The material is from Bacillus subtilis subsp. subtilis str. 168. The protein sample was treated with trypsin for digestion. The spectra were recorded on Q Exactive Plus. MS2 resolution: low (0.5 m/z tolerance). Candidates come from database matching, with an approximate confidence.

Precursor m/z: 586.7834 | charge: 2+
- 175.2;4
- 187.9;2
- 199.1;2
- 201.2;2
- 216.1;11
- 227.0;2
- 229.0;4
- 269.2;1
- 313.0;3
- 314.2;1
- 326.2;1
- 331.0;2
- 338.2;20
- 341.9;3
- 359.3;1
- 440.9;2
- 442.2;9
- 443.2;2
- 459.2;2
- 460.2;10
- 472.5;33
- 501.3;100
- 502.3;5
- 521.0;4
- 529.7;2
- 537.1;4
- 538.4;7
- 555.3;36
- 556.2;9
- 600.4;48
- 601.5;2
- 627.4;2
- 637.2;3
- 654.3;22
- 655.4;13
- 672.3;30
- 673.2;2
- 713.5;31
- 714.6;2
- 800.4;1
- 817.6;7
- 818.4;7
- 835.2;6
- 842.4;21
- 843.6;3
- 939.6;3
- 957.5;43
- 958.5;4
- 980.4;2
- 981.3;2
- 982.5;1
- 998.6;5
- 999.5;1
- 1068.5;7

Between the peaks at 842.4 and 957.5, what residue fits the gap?
gap=115.1; residue=aspartate (D); residue mass=115.0

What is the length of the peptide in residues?
Residue count: 9.

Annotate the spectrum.
- 175.2: y1
- 199.1: b2-NH3
- 216.1: b2
- 313.0: b3-H2O
- 338.2: y2
- 442.2: b4-H2O
- 460.2: b4
- 501.3: y3
- 502.3: y3 M+1
- 555.3: b5-H2O
- 556.2: b5-H2O M+1
- 600.4: y4
- 601.5: y4 M+1
- 654.3: b6-H2O
- 672.3: b6
- 673.2: b6 M+1
- 713.5: y5
- 714.6: y5 M+1
- 818.4: b7-NH3
- 842.4: y6
- 843.6: y6 M+1
- 939.6: y7-H2O
- 957.5: y7
- 958.5: y7 M+1
- 998.6: b8
- 999.5: b8 M+1

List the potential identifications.
NTDELVYYR
Assignment confidence: 0.99